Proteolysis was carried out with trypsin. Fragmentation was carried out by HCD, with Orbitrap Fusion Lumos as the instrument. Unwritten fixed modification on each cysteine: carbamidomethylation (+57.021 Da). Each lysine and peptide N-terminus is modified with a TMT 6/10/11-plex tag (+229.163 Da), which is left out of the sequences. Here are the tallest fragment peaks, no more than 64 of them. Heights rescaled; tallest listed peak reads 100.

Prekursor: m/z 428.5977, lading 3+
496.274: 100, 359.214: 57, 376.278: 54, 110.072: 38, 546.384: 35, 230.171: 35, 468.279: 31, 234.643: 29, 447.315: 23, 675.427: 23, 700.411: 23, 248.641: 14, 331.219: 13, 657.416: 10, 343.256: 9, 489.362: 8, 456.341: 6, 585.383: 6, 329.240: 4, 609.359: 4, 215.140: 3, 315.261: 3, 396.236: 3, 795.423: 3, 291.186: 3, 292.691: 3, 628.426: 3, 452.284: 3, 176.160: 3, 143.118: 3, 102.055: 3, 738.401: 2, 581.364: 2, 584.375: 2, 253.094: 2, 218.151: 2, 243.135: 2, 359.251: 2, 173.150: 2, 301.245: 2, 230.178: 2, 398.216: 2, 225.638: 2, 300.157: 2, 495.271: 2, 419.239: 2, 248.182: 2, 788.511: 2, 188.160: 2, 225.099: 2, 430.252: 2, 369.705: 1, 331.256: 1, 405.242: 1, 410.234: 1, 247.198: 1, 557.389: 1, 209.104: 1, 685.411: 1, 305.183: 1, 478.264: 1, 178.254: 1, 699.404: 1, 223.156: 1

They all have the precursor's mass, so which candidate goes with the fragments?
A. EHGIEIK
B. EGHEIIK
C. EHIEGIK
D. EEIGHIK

EHIEGIK (C). b and y ion matches: 8 for A, 5 for B, 14 for C and 5 for D.

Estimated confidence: high
Peak assignments: 376.278: y1 | 489.362: y2 | 546.384: y3 | 675.427: y4 | 788.511: y5 | 359.214: b1 | 496.274: b2 | 248.641: b2++ | 609.359: b3 | 305.183: b3++ | 738.401: b4 | 369.705: b4++ | 795.423: b5 | 398.216: b5++ | 359.251: y1-NH3 | 657.416: y4-H2O | 478.264: b2-H2O | 331.219: a1 | 468.279: a2 | 581.364: a3 | 215.140: internal IE-CO | 243.135: internal IE | 300.157: internal IEG | 102.055: imm(E) | 110.072: imm(H) | 230.171: whole tag